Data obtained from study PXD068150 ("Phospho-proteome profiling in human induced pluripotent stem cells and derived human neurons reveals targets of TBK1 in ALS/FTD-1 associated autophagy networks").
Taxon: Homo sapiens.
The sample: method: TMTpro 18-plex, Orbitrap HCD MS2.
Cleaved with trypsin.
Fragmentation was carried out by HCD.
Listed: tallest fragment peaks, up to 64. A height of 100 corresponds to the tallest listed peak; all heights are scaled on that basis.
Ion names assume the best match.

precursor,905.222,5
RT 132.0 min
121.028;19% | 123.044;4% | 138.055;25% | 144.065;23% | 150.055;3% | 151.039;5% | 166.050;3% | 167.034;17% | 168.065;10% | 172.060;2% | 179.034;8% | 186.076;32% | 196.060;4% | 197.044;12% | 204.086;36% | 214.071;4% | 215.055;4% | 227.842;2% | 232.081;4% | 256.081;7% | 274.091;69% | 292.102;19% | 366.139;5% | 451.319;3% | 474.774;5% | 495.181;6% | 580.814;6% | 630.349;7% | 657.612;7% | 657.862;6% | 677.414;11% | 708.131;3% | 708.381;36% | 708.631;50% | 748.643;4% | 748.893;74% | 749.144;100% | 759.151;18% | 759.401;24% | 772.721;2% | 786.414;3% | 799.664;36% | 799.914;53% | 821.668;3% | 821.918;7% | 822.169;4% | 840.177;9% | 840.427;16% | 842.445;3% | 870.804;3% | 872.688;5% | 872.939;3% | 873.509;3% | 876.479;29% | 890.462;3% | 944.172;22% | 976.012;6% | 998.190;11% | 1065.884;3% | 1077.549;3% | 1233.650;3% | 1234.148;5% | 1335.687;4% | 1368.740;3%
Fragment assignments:
HexNAc fragment 138.055
HexNAc fragment 144.065
HexNAc-2H2O 168.065
HexNAc-H2O 186.076
HexNAc 204.086
NeuAc-H2O 274.091
NeuAc 292.102
HexHexNAc 366.139
y1 451.319
y5²⁺ 474.774
y7²⁺ 580.814
y8²⁺ 630.349
Y0⁴⁺ 657.612
Y0⁴⁺ M+1 657.862
y3 677.414
Y1⁴⁺ 708.381
Y1⁴⁺ M+1 708.631
y12²⁺ 842.445
b5 873.509
Y0³⁺ 876.479
Y1³⁺ 944.172
b15²⁺ 976.012
b10 1368.740
Match: (+304.21)-RVPSEAPPTEVPDRDPEK(+304.21) + O-linked sugar of composition HexNAc2Hex2NeuAc4 (+1894.646 Da) (site open)
How sure: 90%
Not ruled out: -
Observed mass: 4521.074 Da